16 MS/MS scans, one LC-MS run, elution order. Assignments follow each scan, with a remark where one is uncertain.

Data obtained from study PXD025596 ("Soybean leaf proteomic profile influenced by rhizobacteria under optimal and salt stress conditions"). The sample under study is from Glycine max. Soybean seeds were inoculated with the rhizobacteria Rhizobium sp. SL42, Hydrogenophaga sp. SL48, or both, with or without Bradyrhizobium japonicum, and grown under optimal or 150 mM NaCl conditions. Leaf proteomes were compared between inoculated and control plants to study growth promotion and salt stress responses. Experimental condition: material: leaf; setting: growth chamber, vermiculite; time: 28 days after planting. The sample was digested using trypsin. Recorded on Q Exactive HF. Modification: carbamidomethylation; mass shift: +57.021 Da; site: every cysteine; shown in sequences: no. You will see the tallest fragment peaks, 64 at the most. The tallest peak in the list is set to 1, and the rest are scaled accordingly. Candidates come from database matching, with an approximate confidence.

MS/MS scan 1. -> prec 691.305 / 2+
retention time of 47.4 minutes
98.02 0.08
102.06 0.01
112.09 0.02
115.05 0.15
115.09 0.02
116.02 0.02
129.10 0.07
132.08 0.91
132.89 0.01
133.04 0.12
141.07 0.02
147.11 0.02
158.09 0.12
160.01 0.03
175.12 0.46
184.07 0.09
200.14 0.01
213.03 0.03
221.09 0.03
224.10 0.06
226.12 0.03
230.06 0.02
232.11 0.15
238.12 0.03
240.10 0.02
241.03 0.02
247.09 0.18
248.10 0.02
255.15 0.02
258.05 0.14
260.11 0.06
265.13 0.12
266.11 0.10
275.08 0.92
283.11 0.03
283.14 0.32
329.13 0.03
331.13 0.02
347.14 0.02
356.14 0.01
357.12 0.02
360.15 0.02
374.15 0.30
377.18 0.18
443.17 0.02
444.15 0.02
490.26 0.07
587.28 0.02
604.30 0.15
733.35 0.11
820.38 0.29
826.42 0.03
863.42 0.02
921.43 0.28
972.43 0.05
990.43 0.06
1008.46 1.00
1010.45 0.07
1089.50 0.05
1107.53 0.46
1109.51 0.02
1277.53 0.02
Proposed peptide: NCVSTSENISDR
ID confidence: very strong
Other possibilities: none
Chemical formula: C52H88N18O24S
Explained intensity: 67%
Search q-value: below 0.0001
Assigned peaks: imm(E) = 102.06, imm(R-NH3) = 112.09, imm(C(cam)) = 133.04, y1-NH3 = 158.09, y1 = 175.12, int(CV-CO) = 232.11, a2 = 247.09, b2-NH3 = 258.05, int(CV) = 260.11, b2 = 275.08, int(CVS-H2O) = 329.13, int(SEN) = 331.13, int(CVS) = 347.14, b3-H2O = 356.14, b3-NH3 = 357.12, y3-NH3 = 360.15, b3 = 374.15, y3 = 377.18, b4-H2O = 443.17, b4-NH3 = 444.15, y4 = 490.26, y5-NH3 = 587.28, y5 = 604.30, y6 = 733.35, y7 = 820.38, y8 = 921.43, y9 = 1008.46, y10 = 1107.53

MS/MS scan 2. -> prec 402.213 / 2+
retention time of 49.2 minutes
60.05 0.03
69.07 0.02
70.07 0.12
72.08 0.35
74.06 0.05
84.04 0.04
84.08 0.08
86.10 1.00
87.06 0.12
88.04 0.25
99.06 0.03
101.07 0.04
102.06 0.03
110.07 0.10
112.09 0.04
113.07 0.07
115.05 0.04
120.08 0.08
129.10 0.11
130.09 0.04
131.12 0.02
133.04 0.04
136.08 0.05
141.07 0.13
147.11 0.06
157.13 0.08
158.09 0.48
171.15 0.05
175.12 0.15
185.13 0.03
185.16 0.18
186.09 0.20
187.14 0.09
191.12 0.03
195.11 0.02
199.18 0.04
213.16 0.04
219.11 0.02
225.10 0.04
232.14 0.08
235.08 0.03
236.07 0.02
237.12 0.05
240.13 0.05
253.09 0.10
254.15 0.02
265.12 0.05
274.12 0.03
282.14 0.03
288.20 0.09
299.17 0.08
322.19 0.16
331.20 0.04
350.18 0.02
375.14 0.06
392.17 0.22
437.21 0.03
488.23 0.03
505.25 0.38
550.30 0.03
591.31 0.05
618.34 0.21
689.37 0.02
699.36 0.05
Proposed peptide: NALLCGR
ID confidence: moderate
Other possibilities: NAILCGR (very weak)
These differ only by I and L, which have the same mass.
Assigned peaks (first sequence): imm(L/I) = 86.10, a1 = 87.06, imm(R-NH3) = 112.09, imm(C(cam)) = 133.04, int(AL-CO) = 157.13, a2 = 158.09, y1 = 175.12, int(AL) = 185.13, b2 = 186.09, y2 = 232.14, int(LC) = 274.12, b3-NH3 = 282.14, b3 = 299.17, y3-NH3 = 375.14, y3 = 392.17, y4-NH3 = 488.23, y4 = 505.25, y5 = 618.34, y6 = 689.37

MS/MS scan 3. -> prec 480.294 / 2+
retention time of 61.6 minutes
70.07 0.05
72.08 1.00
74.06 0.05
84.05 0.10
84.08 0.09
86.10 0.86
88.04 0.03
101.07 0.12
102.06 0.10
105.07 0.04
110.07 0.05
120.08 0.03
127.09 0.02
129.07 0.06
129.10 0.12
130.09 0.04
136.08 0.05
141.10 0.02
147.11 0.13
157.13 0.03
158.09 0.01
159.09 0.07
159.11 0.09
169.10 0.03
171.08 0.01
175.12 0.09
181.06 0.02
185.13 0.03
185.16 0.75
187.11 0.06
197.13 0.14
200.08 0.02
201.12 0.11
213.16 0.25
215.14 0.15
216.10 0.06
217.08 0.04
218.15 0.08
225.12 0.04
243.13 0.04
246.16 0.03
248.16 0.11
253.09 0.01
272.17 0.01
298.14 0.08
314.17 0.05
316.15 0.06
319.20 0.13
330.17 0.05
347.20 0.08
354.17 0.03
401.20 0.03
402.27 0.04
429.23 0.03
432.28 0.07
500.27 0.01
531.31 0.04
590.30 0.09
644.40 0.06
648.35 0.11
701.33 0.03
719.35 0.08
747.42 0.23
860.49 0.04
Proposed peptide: VIVSEIATK
ID confidence: very strong
Other possibilities: none
Chemical formula: C43H78N10O14
Explained intensity: 75%
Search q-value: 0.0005
Assigned peaks: imm(V) = 72.08, imm(T) = 74.06, imm(E-H2O) = 84.05, imm(K-NH3) = 84.08, imm(L/I) = 86.10, imm(E) = 102.06, y1-H2O = 129.10, y1-NH3 = 130.09, y1 = 147.11, int(IA-CO) = 157.13, int(VS-CO) = 159.11, int(VS-H2O) = 169.10, int(IA) = 185.13, a2 = 185.16, int(VS) = 187.11, b2 = 213.16, int(EI-CO) = 215.14, int(SE) = 217.08, int(EI-H2O) = 225.12, int(EI) = 243.13, y2 = 248.16, int(VSE-H2O) = 298.14, int(EIA) = 314.17, int(VSE) = 316.15, y3 = 319.20, int(SEI) = 330.17, int(SEIA) = 401.20, int(IVSE) = 429.23, y4 = 432.28, y6 = 648.35, y7 = 747.42

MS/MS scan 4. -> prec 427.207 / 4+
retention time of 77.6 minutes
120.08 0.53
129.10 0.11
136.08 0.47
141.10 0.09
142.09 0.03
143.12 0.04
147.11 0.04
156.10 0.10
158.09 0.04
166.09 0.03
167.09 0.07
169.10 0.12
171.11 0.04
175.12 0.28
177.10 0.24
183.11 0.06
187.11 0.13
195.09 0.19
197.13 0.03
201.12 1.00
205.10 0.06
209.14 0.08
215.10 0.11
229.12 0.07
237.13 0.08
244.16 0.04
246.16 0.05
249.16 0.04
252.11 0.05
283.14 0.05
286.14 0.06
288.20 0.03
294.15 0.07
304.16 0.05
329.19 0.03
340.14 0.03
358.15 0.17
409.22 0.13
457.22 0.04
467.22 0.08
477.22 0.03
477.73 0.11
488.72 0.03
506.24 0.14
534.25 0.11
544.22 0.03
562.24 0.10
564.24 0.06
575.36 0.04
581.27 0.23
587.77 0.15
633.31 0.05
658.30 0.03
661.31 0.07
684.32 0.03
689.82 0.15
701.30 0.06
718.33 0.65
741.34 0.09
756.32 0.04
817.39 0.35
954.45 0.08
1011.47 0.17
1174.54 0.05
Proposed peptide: VDIGFYGHVHNYER
ID confidence: very strong
Other possibilities: none
Chemical formula: C78H108N22O22
Explained intensity: 80%
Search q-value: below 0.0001
Assigned peaks: imm(F) = 120.08, imm(Y) = 136.08, int(IG-CO) = 143.12, y1-NH3 = 158.09, int(GH-CO) = 167.09, int(IG) = 171.11, y1 = 175.12, int(GF-CO) = 177.10, a2 = 187.11, int(GH) = 195.09, int(DI-CO) = 201.12, int(GF) = 205.10, int(HV-CO) = 209.14, b2 = 215.10, int(DI) = 229.12, int(HV) = 237.13, int(HN) = 252.11, int(DIG) = 286.14, int(GHV) = 294.15, y2 = 304.16, int(YGH) = 358.15, int(YGHV) = 457.22, y3 = 467.22, y7++ = 477.73, y8++ = 506.24, y4-NH3 = 564.24, y4 = 581.27, y9++ = 587.77, y10++ = 661.31, y11++ = 689.82, y5-NH3 = 701.30, y5 = 718.33, y6 = 817.39, y7 = 954.45, y8 = 1011.47, y9 = 1174.54

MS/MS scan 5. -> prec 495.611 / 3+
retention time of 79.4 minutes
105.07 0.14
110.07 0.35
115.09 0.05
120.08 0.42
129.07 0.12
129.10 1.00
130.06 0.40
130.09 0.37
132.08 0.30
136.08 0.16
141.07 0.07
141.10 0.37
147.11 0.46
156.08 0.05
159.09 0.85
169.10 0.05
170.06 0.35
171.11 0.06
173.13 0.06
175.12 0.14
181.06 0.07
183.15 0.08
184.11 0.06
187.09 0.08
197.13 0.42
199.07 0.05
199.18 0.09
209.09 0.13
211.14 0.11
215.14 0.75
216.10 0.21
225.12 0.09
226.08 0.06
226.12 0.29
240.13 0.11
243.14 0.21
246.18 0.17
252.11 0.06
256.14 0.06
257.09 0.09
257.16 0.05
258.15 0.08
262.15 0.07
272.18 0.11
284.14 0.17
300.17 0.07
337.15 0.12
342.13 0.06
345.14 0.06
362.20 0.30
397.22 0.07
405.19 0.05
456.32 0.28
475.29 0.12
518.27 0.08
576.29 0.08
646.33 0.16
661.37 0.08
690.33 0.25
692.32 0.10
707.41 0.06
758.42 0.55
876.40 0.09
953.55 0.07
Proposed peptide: ELLENKPWISQK
ID confidence: very strong
Other possibilities: none
Chemical formula: C68H109N17O20
Explained intensity: 41%
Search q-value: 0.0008
Assigned peaks: y1-H2O = 129.10, y1-NH3 = 130.09, y1 = 147.11, imm(W) = 159.09, a2 = 215.14, b2-H2O = 225.12, b2 = 243.14, y2-H2O = 257.16, y2-NH3 = 258.15, y3 = 362.20, int(PWI) = 397.22, y4 = 475.29, y5 = 661.37, y6 = 758.42

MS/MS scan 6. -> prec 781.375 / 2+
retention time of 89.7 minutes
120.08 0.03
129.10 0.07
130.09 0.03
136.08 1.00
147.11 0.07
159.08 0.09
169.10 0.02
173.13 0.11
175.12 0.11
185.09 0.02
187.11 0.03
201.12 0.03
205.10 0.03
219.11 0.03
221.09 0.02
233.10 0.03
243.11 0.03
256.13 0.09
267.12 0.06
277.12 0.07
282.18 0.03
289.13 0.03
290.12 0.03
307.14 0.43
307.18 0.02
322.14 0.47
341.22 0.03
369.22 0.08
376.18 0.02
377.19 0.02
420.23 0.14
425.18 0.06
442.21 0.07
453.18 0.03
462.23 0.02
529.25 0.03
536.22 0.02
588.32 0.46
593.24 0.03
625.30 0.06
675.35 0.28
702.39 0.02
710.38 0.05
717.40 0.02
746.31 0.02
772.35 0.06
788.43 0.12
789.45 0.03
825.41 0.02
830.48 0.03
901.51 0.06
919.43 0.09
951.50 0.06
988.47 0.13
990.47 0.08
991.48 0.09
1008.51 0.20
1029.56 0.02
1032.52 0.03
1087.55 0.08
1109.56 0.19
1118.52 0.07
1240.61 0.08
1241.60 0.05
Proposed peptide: TGYMTGYISPAICK
ID confidence: very strong
Other possibilities: none
Chemical formula: C69H108N16O21S2
Explained intensity: 76%
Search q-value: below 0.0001
Assigned peaks: y1-H2O = 129.10, y1-NH3 = 130.09, imm(Y) = 136.08, y1 = 147.11, b2 = 159.08, int(PA) = 169.10, int(IS-CO) = 173.13, int(SP) = 185.09, int(IS) = 201.12, int(MT-CO) = 205.10, int(GY) = 221.09, int(MT) = 233.10, int(SPA) = 256.13, int(PAI) = 282.18, y2-H2O = 289.13, y2-NH3 = 290.12, y2 = 307.14, b3 = 322.14, int(ISPA) = 369.22, y3 = 420.23, a4 = 425.18, int(PAIC) = 442.21, b4 = 453.18, b5-H2O = 536.22, y5 = 588.32, b6-H2O = 593.24, y6 = 675.35, y7 = 788.43, y8 = 951.50, y9-NH3 = 991.48, y9 = 1008.51, y10 = 1109.56, y11 = 1240.61

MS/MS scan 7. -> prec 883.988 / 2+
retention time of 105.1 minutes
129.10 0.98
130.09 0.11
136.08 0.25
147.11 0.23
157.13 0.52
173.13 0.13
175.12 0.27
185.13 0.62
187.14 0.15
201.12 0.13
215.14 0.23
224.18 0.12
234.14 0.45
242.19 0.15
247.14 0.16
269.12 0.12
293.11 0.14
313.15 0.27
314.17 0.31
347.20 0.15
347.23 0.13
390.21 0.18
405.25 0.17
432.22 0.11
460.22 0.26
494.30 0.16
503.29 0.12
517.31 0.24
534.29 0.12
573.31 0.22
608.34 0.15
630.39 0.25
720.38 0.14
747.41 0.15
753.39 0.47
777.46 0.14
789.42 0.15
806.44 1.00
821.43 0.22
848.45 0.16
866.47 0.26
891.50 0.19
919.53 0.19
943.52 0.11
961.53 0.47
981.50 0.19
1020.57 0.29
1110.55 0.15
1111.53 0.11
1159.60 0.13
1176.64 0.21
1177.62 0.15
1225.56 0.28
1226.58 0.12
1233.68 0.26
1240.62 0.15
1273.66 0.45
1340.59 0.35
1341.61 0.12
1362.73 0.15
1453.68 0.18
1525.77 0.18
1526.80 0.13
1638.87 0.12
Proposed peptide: KLYEGGVTLPTNFLSK
ID confidence: very strong
Other possibilities: none
Chemical formula: C82H131N19O24
Explained intensity: 55%
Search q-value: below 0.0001
Assigned peaks: y1-H2O = 129.10, y1-NH3 = 130.09, imm(Y) = 136.08, y1 = 147.11, int(VT-CO) = 173.13, int(TL-CO) = 187.14, int(VT) = 201.12, int(TL) = 215.14, b2-H2O = 224.18, y2 = 234.14, b2 = 242.19, int(YE) = 293.11, int(PTN) = 313.15, y3 = 347.23, b3 = 405.25, int(PTNF) = 460.22, y4 = 494.30, b4 = 534.29, b5-H2O = 573.31, y5 = 608.34, b7 = 747.41, y7-NH3 = 789.42, y7 = 806.44, b8 = 848.45, y8 = 919.53, b9-H2O = 943.52, b9 = 961.53, y9 = 1020.57, y12 = 1233.68, b12 = 1273.66, y13 = 1362.73, y14 = 1525.77, y15 = 1638.87

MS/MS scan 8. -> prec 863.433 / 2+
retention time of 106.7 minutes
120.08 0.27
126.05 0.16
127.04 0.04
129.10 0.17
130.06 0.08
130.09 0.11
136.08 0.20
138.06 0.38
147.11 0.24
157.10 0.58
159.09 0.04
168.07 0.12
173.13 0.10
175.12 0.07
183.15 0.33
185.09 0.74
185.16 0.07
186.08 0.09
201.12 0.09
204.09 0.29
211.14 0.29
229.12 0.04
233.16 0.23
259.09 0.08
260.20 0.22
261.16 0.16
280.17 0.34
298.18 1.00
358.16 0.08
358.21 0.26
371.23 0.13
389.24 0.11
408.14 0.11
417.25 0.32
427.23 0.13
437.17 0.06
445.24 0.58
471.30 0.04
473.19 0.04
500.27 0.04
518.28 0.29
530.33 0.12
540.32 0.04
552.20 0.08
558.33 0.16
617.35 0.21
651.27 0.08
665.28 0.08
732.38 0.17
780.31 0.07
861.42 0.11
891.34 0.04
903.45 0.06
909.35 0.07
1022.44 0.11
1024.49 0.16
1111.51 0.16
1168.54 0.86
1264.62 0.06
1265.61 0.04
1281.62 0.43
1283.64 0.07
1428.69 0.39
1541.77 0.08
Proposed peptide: SPIFLGSYEDVEEIK
ID confidence: very strong
Other possibilities: none
Chemical formula: C79H120N16O27
Explained intensity: 82%
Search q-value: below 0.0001
Assigned peaks: imm(F) = 120.08, y1-H2O = 129.10, y1-NH3 = 130.09, imm(Y) = 136.08, y1 = 147.11, a2 = 157.10, int(PI-CO) = 183.15, b2 = 185.09, int(VE-CO) = 201.12, int(PI) = 211.14, int(VE) = 229.12, int(IF-CO) = 233.16, int(EE) = 259.09, y2 = 260.20, int(IF) = 261.16, b3-H2O = 280.17, b3 = 298.18, int(VEE) = 358.16, int(PIF) = 358.21, y3-H2O = 371.23, y3 = 389.24, int(YED) = 408.14, a4 = 417.25, b4-H2O = 427.23, int(GSYE) = 437.17, b4 = 445.24, int(PIFL) = 471.30, int(EDVE) = 473.19, y4-H2O = 500.27, y4 = 518.28, a5 = 530.33, b5-H2O = 540.32, b5 = 558.33, y5 = 617.35, y6 = 732.38, y7 = 861.42, y8 = 1024.49, y9 = 1111.51, y10 = 1168.54, y11 = 1281.62, y12 = 1428.69, y13 = 1541.77

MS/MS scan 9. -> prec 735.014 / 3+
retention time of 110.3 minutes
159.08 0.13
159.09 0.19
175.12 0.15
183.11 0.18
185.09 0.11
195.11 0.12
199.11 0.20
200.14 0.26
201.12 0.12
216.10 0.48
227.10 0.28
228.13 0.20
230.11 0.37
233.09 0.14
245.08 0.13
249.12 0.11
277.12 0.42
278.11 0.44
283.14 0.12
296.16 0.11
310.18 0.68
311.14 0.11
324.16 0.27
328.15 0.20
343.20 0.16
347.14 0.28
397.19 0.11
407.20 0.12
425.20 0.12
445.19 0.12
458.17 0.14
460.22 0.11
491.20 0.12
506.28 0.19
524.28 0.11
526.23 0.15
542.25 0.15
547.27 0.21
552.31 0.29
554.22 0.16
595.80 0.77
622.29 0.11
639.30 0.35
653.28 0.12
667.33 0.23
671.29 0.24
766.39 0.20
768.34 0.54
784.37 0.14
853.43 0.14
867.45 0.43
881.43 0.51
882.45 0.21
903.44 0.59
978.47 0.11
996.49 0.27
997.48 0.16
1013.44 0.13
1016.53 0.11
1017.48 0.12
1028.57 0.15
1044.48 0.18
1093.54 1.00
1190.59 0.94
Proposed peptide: GGYFEMTNIPPETVDEIYK
ID confidence: very strong
Other possibilities: none
Chemical formula: C100H147N21O33S
Explained intensity: 71%
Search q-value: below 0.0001
Assigned peaks: int(TV-H2O) = 183.11, int(PP) = 195.11, int(PE-CO) = 199.11, int(NI-CO) = 200.14, int(TV) = 201.12, int(TN) = 216.10, int(PE) = 227.10, int(NI) = 228.13, int(MT) = 233.09, int(DE) = 245.08, int(FE-CO) = 249.12, int(FE) = 277.12, b3 = 278.11, int(YF-CO) = 283.14, y2 = 310.18, int(YF) = 311.14, int(PPE) = 324.16, int(PET) = 328.15, int(MTN) = 347.14, int(ETVD) = 445.19, int(MTNI) = 460.22, int(PPETV) = 524.28, a5 = 526.23, int(PETVD) = 542.25, y9++ = 547.27, y4 = 552.31, b5 = 554.22, y10++ = 595.80, int(PPETVD) = 639.30, y5 = 667.33, int(PETVDE) = 671.29, y6 = 766.39, y7 = 867.45, y15-NH3++ = 881.43, y8-H2O = 978.47, y8 = 996.49, b9 = 1013.44, y9 = 1093.54, y10 = 1190.59

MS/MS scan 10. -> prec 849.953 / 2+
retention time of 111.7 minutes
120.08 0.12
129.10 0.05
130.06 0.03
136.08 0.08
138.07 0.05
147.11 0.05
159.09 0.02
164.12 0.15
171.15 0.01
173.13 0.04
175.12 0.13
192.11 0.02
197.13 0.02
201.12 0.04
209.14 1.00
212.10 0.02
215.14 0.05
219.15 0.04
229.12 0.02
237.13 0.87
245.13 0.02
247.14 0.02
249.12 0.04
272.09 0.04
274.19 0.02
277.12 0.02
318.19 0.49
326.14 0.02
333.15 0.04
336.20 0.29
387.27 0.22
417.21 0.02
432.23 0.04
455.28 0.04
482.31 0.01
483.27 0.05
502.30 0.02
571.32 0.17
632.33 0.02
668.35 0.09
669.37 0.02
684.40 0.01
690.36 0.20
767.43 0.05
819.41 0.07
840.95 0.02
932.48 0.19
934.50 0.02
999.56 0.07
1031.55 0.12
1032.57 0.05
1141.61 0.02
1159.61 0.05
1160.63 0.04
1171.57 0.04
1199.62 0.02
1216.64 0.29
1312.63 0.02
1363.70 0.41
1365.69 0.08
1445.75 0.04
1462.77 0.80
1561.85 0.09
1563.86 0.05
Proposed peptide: HVVFGQVLEGMDIVR
ID confidence: very strong
Other possibilities: none
Chemical formula: C76H123N21O21S
Explained intensity: 82%
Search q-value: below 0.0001
Assigned peaks: imm(F) = 120.08, y1 = 175.12, int(DI-CO) = 201.12, a2 = 209.14, int(VF-CO) = 219.15, int(DI) = 229.12, b2 = 237.13, int(VF) = 247.14, y2 = 274.19, b3-H2O = 318.19, int(FGQ) = 333.15, b3 = 336.20, y3 = 387.27, int(VFGQ) = 432.23, a4 = 455.28, b4 = 483.27, y4 = 502.30, b6 = 668.35, y6 = 690.36, b7 = 767.43, y7 = 819.41, p-H2O++ = 840.95, y8 = 932.48, y9 = 1031.55, y10-H2O = 1141.61, y10 = 1159.61, y11-NH3 = 1199.62, y11 = 1216.64, b12 = 1312.63, y12 = 1363.70, y13-NH3 = 1445.75, y13 = 1462.77, y14 = 1561.85

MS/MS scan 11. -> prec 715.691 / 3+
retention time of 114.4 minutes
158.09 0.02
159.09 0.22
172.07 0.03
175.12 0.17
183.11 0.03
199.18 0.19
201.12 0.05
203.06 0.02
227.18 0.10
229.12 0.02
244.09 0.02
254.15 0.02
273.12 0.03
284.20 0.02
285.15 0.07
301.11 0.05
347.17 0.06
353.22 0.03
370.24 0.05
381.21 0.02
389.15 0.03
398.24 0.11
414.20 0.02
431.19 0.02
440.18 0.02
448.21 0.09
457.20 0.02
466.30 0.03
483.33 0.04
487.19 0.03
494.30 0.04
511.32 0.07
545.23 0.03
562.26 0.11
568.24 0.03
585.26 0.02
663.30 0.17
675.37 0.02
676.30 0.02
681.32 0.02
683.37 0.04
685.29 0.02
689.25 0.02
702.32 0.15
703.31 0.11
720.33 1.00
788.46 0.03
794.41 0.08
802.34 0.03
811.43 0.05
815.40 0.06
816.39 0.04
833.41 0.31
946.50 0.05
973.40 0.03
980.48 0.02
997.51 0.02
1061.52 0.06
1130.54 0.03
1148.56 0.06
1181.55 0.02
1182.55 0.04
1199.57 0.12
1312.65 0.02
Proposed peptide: IIGNIGDQWSDLLGTNTGDR
ID confidence: very strong
Other possibilities: none
Chemical formula: C91H145N27O33
Explained intensity: 88%
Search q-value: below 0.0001
Assigned peaks: y1-NH3 = 158.09, imm(W) = 159.09, int(GN) = 172.07, y1 = 175.12, a2 = 199.18, int(DL-CO) = 201.12, int(SD) = 203.06, b2 = 227.18, int(DL) = 229.12, int(DQ) = 244.09, y2-NH3 = 273.12, b3 = 284.20, int(IGN) = 285.15, int(GDQ) = 301.11, y3 = 347.17, a4 = 370.24, b4-NH3 = 381.21, int(WSD) = 389.15, b4 = 398.24, int(IGDQ) = 414.20, y4-NH3 = 431.19, y4 = 448.21, a5 = 483.33, int(GDQW) = 487.19, b5-NH3 = 494.30, b5 = 511.32, y5-NH3 = 545.23, y5 = 562.26, y6 = 663.30, b7 = 683.37, y7-H2O = 702.32, y7 = 720.33, b8-NH3 = 794.41, b8 = 811.43, y8-H2O = 815.40, y8-NH3 = 816.39, y8 = 833.41, y9 = 946.50, b9-NH3 = 980.48, b9 = 997.51, y10 = 1061.52, y11-H2O = 1130.54, y11 = 1148.56, b11-H2O = 1181.55, b11 = 1199.57, b12 = 1312.65

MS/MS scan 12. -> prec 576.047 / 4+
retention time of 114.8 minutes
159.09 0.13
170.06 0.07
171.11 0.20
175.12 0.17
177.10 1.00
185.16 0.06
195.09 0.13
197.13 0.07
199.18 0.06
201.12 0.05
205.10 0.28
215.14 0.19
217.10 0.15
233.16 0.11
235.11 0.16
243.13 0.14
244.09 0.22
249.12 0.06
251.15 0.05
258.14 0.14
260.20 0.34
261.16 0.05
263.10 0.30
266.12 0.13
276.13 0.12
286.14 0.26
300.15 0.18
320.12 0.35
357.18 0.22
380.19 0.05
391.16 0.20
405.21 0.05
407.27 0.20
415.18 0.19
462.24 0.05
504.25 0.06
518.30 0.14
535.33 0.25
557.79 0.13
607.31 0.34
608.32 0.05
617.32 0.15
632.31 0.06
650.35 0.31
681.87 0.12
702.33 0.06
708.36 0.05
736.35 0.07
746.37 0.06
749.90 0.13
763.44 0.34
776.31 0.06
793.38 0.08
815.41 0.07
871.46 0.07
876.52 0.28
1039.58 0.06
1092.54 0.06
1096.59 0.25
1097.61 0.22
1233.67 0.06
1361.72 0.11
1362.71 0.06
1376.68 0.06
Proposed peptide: AGFDGIEIHGAHGYLIDQFLK
ID confidence: very strong
Other possibilities: none
Chemical formula: C107H157N27O30
Explained intensity: 43%
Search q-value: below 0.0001
Assigned peaks: y2 = 260.20, int(HGA) = 266.12, b3 = 276.13, int(DGI) = 286.14, int(GIE) = 300.15, int(GFD) = 320.12, int(IDQ) = 357.18, int(EIH) = 380.19, b4 = 391.16, y3 = 407.27, int(DGIE) = 415.18, int(IDQF) = 504.25, y4-NH3 = 518.30, y4 = 535.33, b18+++ = 632.31, y5 = 650.35, y13++ = 749.90, y6 = 763.44, y7 = 876.52, y8 = 1039.58, y9 = 1096.59, y10 = 1233.67, y12 = 1361.72

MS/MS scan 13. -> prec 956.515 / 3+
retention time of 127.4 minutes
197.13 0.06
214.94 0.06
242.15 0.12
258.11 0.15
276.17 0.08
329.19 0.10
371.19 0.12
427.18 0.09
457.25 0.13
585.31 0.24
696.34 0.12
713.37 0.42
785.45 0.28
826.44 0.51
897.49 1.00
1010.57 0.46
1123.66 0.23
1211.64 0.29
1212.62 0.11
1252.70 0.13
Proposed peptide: IAEFKPVPDVDYLQELLAIQQQGPR
ID confidence: strong
Other possibilities: none
Chemical formula: C131H207N33O39
Explained intensity: 96%
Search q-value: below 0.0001
Assigned peaks: int(PV) = 197.13, int(LQ) = 242.15, int(QE) = 258.11, int(FK) = 276.17, y3 = 329.19, int(LQE) = 371.19, int(PDVD) = 427.18, y4 = 457.25, y5 = 585.31, y6-NH3 = 696.34, y6 = 713.37, b7 = 785.45, y7 = 826.44, y8 = 897.49, y9 = 1010.57, y10 = 1123.66, b11 = 1211.64, y11 = 1252.70

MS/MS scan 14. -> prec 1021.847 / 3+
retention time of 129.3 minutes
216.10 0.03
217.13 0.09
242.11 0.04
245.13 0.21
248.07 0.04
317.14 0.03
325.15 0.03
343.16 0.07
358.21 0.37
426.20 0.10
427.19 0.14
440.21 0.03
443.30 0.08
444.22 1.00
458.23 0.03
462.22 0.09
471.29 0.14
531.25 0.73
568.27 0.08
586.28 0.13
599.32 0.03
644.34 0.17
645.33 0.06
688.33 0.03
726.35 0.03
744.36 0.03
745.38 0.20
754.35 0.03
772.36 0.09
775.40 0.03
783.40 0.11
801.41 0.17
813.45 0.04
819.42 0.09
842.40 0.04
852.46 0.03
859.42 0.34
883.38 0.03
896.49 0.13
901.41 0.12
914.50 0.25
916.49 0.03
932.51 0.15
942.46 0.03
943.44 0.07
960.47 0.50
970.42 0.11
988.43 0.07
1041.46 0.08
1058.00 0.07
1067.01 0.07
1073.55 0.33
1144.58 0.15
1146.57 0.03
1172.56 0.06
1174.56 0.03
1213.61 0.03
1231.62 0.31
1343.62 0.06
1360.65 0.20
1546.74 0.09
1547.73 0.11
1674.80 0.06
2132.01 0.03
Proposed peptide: TTTGTPFLIPTTGTGAWESALTNTLSPGDR
ID confidence: very strong
Other possibilities: none
Chemical formula: C134H211N35O47
Explained intensity: 80%
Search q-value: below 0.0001
Assigned peaks: int(TN) = 216.10, int(PF-CO) = 217.13, int(SPG) = 242.11, int(PF) = 245.13, int(TNT) = 317.14, b4-H2O = 343.16, int(PFL) = 358.21, y4-H2O = 426.20, y4-NH3 = 427.19, y4 = 444.22, b5 = 462.22, int(PFLI) = 471.29, y5 = 531.25, y6 = 644.34, b7-H2O = 688.33, y7 = 745.38, b8-H2O = 801.41, b8 = 819.42, y8-NH3 = 842.40, y8 = 859.42, b9-H2O = 914.50, b9 = 932.51, y9-H2O = 942.46, y9-NH3 = 943.44, y9 = 960.47, y21-NH3++ = 1058.00, y10 = 1073.55, y11 = 1144.58, y12-H2O = 1213.61, y12 = 1231.62, y13-NH3 = 1343.62, y13 = 1360.65, y14 = 1546.74, y14 13C = 1547.73, y16 = 1674.80, y21 = 2132.01

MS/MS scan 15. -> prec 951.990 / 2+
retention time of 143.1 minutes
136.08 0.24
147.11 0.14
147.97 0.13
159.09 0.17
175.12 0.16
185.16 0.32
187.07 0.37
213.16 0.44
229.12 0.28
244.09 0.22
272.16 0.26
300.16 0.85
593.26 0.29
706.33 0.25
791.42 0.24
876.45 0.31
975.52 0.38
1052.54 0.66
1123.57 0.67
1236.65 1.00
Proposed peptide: GELVSDDLVVGIIDEAMK
ID confidence: strong
Other possibilities: none
Chemical formula: C82H139N19O30S
Explained intensity: 39%
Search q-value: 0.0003
Assigned peaks: y1 = 147.11, b2 = 187.07, a3 = 272.16, b3 = 300.16, y5 = 593.26, y6 = 706.33, y8 = 876.45, y9 = 975.52
Probably mixed in: LVVENILAFNPSFWVR, charge 2, m/z 952.52; its peaks: y1 = 175.12, b2 = 213.16, y6 = 791.42, y8 = 1052.54, y9 = 1123.57, y10 = 1236.65

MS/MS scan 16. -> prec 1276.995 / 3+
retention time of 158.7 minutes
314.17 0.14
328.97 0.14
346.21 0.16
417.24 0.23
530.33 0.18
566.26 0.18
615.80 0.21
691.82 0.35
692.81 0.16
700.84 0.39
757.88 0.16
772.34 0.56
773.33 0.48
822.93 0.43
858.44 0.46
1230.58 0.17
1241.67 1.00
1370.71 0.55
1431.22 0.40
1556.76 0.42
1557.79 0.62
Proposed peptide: RPASNMDPYVVTSLLAETTLLWEPTLEAEALAAQK
ID confidence: strong
Other possibilities: none
Chemical formula: C171H274N42O55S
Explained intensity: 63%
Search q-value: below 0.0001
Assigned peaks: y3 = 346.21, y4 = 417.24, y5 = 530.33, b10++ = 566.26, b11++ = 615.80, b13-H2O++ = 700.84, b14-NH3++ = 757.88, b7 = 772.34, b15++ = 822.93, b16++ = 858.44, b11 = 1230.58, y12 = 1241.67, y13 = 1370.71